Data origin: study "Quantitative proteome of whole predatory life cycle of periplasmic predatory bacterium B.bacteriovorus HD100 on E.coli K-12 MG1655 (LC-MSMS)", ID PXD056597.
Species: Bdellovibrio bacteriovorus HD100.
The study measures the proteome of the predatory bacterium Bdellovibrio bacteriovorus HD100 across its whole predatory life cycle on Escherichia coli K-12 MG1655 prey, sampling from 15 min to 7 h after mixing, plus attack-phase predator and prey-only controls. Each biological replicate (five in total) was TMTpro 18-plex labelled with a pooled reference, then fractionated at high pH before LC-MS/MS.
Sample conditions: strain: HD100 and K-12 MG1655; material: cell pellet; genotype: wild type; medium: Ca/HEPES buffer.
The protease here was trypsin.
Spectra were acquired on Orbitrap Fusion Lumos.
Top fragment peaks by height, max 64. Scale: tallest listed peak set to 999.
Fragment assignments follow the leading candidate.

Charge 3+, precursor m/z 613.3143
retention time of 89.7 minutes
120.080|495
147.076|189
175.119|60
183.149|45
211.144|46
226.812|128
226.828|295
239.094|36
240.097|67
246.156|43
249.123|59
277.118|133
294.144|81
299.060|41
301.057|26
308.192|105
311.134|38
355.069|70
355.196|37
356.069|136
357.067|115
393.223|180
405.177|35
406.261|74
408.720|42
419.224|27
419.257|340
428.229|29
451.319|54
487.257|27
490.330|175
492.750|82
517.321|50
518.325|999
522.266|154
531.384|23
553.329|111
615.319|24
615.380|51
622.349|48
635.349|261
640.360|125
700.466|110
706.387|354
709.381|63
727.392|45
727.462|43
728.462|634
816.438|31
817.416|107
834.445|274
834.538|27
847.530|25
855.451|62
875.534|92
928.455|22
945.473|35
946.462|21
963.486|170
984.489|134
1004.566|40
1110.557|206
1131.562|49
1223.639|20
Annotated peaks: y1 = 147.076, y2 = 294.144, b1 = 406.261, b2 = 553.329, b3 = 640.360, b4 = 727.392, b5 = 855.451, b6 = 984.489, b7 = 1131.562, y2-NH3 = 277.118, b3-H2O = 622.349, b4-H2O = 709.381, internal-QEF = 405.177, imm(F) = 120.080
Best match: [+304.2071]-TFSSQEFVNSLFQ
Assignment confidence: 99%
Lower-ranked matches: none
PTMs: a TMTpro tag on the N-terminus | Formula: C78[13C]7H125N17[15N]2O26 | Theoretical neutral mass: 1836.9219 Da | Mass error: -0.4 ppm | Bonds covered: 9 of 12 | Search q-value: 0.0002 | Source protein: Signal recognition particle receptor FtsY (ftsY, Q6MNR5) | Position in protein: 390-402
Apparently also in the isolation window: [+304.2071]-NVPLFEQALEFAR (3+), giving y1 = 175.119, y2 = 246.156, y3 = 393.223, b2 = 518.325, y4 = 522.266, b3 = 615.380, y5 = 635.349, y6 = 706.387, b4 = 728.462, y7 = 834.445, b5 = 875.534, y8 = 963.486, b6 = 1004.566, y9 = 1110.557, y10 = 1223.639